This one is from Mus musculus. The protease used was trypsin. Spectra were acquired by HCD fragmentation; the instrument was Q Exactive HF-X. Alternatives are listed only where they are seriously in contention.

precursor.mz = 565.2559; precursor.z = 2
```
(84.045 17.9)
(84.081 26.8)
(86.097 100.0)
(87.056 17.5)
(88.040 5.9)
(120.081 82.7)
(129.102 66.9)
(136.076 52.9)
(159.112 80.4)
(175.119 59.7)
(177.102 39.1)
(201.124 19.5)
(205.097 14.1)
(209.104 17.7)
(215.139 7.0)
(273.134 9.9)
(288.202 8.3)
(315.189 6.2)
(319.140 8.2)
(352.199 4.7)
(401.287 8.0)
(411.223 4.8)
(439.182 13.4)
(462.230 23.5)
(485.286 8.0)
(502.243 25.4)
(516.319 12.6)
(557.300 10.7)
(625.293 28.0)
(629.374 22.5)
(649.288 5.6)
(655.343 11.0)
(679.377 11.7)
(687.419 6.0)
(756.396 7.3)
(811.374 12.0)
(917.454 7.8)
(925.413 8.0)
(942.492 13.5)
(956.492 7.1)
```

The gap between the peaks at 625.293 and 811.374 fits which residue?
The difference is 186.081, which corresponds to tryptophan (W), residue mass 186.079.

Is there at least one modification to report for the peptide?
None to report.

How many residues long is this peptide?
It contains 9 residues.

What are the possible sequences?
* GFNWYGTER (prob. 99%)

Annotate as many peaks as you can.
84.045 = Imm-E-H2O, 87.056 = Imm-N, 120.081 = Imm-F, 136.076 = Imm-Y, 175.119 = y1, 177.102 = a2, 205.097 = b2, 319.140 = b3, 462.230 = y4, 625.293 = y5, 811.374 = y6, 925.413 = y7
Further peaks fit a co-eluting peptide: SVSVTPFTYK (2+, m/z 564.80): 411.223 = y3, 655.343 = y5, 756.396 = y6, 942.492 = y8